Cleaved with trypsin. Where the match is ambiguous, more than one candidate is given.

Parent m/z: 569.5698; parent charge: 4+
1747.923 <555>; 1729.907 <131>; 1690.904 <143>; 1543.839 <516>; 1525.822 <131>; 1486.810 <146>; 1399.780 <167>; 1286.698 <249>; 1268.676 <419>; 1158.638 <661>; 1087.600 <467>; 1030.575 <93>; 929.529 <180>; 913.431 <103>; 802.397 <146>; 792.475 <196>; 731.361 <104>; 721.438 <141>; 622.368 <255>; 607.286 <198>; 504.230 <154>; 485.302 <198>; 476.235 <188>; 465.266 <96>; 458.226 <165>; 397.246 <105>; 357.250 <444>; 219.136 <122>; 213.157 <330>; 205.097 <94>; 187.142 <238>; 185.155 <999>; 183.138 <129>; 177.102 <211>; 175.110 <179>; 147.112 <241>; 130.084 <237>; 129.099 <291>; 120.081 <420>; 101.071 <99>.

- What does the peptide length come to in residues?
  The peptide is 23 residues long.

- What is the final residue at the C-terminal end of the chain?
  Lysine, symbol K.

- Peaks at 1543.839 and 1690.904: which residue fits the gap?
  With a residue mass of 147.068, phenylalanine (F) matches the gap of 147.065.

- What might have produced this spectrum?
  LVTTIGFGSLQAGTHAVHGAPLK
Conf.: 0.99

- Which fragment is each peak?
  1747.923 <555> y18; 1729.907 <131> y18-18; 1690.904 <143> y17; 1543.839 <516> y16; 1525.822 <131> y16-18; 1486.810 <146> y15; 1399.780 <167> y14; 1286.698 <249> y13; 1268.676 <419> y13-18; 1158.638 <661> y12; 1087.600 <467> y11; 1030.575 <93> y10; 929.529 <180> y9; 913.431 <103> unknown; 802.397 <146> unknown; 792.475 <196> y8; 731.361 <104> unknown; 721.438 <141> y7; 622.368 <255> y6; 607.286 <198> unknown; 504.230 <154> unknown; 485.302 <198> y5; 476.235 <188> unknown; 465.266 <96> y9^2; 458.226 <165> unknown; 397.246 <105> b4-18; 357.250 <444> y3; 219.136 <122> unknown; 213.157 <330> b2; 205.097 <94> GF internal; 187.142 <238> unknown; 185.155 <999> unknown; 183.138 <129> unknown; 177.102 <211> GF-28 internal; 175.110 <179> unknown; 147.112 <241> y1; 130.084 <237> y1-17; 129.099 <291> unknown; 120.081 <420> immonium F; 101.071 <99> immonium Q.

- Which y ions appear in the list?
  y1, y3, y5, y6, y7, y8, y9, y10, y11, y12, y13, y14, y15, y16, y17 and y18.

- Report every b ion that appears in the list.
  b2.

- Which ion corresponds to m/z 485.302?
  The signal at m/z 485.302 corresponds to y5, namely the last 5 residues (GAPLK), charge 1+.

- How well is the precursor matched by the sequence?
  Compared with the calculated m/z (569.5694), the error amounts to +0.7 ppm.